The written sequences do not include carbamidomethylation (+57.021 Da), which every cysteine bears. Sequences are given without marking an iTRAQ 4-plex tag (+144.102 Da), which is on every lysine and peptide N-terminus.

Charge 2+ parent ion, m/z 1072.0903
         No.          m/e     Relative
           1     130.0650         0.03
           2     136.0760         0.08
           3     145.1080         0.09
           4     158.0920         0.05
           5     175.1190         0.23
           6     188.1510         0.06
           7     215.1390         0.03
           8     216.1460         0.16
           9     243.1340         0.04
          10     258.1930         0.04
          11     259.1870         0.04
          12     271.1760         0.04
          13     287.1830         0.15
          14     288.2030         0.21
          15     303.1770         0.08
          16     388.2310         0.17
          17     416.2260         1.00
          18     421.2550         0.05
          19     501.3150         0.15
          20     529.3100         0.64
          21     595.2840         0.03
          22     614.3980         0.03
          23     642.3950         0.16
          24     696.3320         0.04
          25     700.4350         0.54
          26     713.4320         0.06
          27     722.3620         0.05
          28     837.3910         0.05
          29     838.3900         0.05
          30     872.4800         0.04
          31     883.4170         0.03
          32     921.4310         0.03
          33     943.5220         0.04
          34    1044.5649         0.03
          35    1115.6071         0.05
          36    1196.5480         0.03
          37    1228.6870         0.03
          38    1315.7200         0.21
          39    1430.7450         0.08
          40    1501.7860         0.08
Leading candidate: AAELIAN(+0.98)SLATAGDGLIELR - 99%
Mods: deamidation on N7 | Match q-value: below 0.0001 | Observed mass: 2142.166 Da | Order not shown by the fragments: G13-D14, G15-E18
Interpreted peaks: 145.1080 -> intact tag, 158.0920 -> y1-NH3, 175.1190 -> y1, 188.1510 -> a1, 215.1390 -> internal EL-CO, 216.1460 -> b1, 243.1340 -> internal EL, 259.1870 -> a2, 271.1760 -> y2-NH3, 287.1830 -> b2, 288.2030 -> y2, 388.2310 -> a3, 416.2260 -> b3, 501.3150 -> a4, 529.3100 -> b4, 614.3980 -> a5, 642.3950 -> b5, 700.4350 -> y6, 713.4320 -> b6, 872.4800 -> y8, 943.5220 -> y9, 1044.5649 -> y10, 1115.6071 -> y11, 1228.6870 -> y12, 1315.7200 -> y13, 1430.7450 -> y14, 1501.7860 -> y15

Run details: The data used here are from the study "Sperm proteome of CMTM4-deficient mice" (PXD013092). The sample was prepared from Mus musculus. Sample details: material: sperm; itraq mix: Cmtm4 knockout and wild type. The protease used was trypsin. The data come from Q Exactive.